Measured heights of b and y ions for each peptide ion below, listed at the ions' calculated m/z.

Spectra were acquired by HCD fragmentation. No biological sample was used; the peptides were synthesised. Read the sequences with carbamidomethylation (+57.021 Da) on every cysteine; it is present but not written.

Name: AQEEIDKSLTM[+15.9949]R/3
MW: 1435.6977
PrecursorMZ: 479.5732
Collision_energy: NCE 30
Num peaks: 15
175.119 102 y1
200.103 525 b2
329.146 68 b3
376.210 152 y6^2+
423.202 356 y3
433.724 186 y7^2+
490.266 288 y8^2+
536.286 186 y4
554.787 288 y9^2+
619.308 999 y10^2+
623.318 525 y5
683.338 85 y11^2+
751.413 220 y6
866.440 237 y7
979.524 34 y8

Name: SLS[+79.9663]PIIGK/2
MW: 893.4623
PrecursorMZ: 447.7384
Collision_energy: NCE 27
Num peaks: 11
147.113 190 y1
201.123 899 b2
204.134 490 y2
264.181 150 y5^2+
317.218 460 y3
368.122 210 b3
404.222 140 y7^2+
430.302 160 y4
527.355 999 y5
578.259 70 b5
694.354 929 y6

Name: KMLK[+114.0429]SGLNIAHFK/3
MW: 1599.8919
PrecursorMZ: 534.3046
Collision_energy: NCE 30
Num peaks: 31
147.113 170 y1
216.124 10 y3^2+
260.143 80 b2
294.181 380 y2
308.184 120 y5^2+
351.702 20 b5^2+
365.206 150 y6^2+
373.227 250 b3
380.213 40 b6^2+
421.748 70 y7^2+
431.240 410 y3
436.755 70 b7^2+
450.259 40 y8^2+
493.775 150 y9^2+
502.277 999 y4
550.318 60 b9^2+
614.844 220 y10^2+
615.365 799 b4
654.366 90 b11^2+
671.385 200 y11^2+
702.397 110 b5
727.900 50 b12^2+
729.404 949 y6
736.906 180 y12^2+
759.418 220 b6
842.488 90 y7
872.502 180 b7
899.510 140 y8
986.545 380 b8
1099.629 20 b9
1170.666 30 b10

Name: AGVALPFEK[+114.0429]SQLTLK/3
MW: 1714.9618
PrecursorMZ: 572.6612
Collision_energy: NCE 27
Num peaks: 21
129.066 20 b2
147.113 20 y1
228.134 110 b3
260.197 20 y2
299.171 70 b4
361.245 20 y3
412.255 30 b5
466.282 20 y7^2+
474.329 20 y4
602.387 10 y5
604.338 20 y9^2+
652.864 999 y10^2+
689.419 50 y6
709.406 210 y11^2+
744.925 160 y12^2+
794.459 40 y13^2+
822.970 70 y14^2+
931.557 30 y7
1060.600 30 y8
1207.668 20 y9
1304.721 60 y10

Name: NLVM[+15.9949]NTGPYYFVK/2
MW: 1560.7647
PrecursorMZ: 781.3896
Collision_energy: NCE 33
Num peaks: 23
147.113 250 y1
228.134 999 b2
246.181 210 y2
327.203 679 b3
393.250 320 y3
408.718 20 y6^2+
437.229 10 y7^2+
474.238 80 b4
556.313 240 y4
588.281 30 b5
618.292 30 y10^2+
667.826 20 y11^2+
689.329 30 b6
719.376 30 y5
746.350 20 b7
816.429 230 y6
873.451 500 y7
974.498 260 y8
1006.466 10 b9
1088.541 420 y9
1235.577 320 y10
1316.598 30 b11
1334.645 100 y11

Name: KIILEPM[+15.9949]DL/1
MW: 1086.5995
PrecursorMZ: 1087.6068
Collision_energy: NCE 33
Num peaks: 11
242.186 50 b2
247.129 10 y2
355.270 130 b3
394.164 120 y3
468.354 120 b4
491.217 999 y4
597.397 589 b5
620.260 40 y5
694.450 20 b6
841.485 10 b7
956.512 30 b8